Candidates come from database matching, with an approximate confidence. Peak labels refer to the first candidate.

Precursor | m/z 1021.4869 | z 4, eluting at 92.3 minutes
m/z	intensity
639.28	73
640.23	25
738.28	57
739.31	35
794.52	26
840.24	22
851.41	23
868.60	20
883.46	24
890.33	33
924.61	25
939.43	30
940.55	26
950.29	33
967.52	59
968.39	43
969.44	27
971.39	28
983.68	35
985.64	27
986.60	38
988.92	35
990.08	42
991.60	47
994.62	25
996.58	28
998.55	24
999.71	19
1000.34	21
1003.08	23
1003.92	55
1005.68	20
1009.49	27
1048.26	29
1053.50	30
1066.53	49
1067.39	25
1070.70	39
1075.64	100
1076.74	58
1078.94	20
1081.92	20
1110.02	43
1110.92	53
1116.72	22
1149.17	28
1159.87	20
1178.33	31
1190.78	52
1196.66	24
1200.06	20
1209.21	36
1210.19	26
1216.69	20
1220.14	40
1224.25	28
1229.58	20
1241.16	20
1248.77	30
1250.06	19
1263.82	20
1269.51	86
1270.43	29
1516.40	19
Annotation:
| m/z | ion |
|---|---|
| 639.28 | y5 |
| 640.23 | y5 isotope |
| 738.28 | y6 |
| 739.31 | y6 isotope |
| 851.41 | y7 |
| 883.46 | y16 2+ |
| 967.52 | y18 2+ |
| 986.60 | b10 |
| 1053.50 | y9 |
| 1075.64 | b21 2+ |
| 1159.87 | b23 2+ |
| 1200.06 | b24-H2O 2+ |
| 1209.21 | b24 2+ |
| 1241.16 | y23 2+ |
Suggested sequence: EQGTVPGFIGFGTSHSDLGYVPAVQGAEDIDSLVDSDFR
Match probability: 90%
PTMs: none
Formula: C180H268N46O63
Monoisotopic mass: 4081.9181 Da
Precursor mass error: +0.1 ppm
Explained intensity: 26%
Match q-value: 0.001
Source protein: E3 ubiquitin-protein ligase listerin (Ltn1, Q6A009)
Protein's organism: Mus musculus
Measured neutral mass: 4081.918 Da

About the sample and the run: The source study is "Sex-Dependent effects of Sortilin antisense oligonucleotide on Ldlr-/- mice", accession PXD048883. The sample derives from Mus musculus. Sample conditions: material: aortic arch; genotype: Ldlr knockout; medium: high-fat diet; time: 15 weeks of treatment; treatment: control antisense oligonucleotide (ASO-CT). Digestion enzyme: trypsin. For these measurements the instrument was Orbitrap Fusion Lumos and fragmentation was done by CID. Fragments were measured at unit resolution, so match them within 0.5 m/z.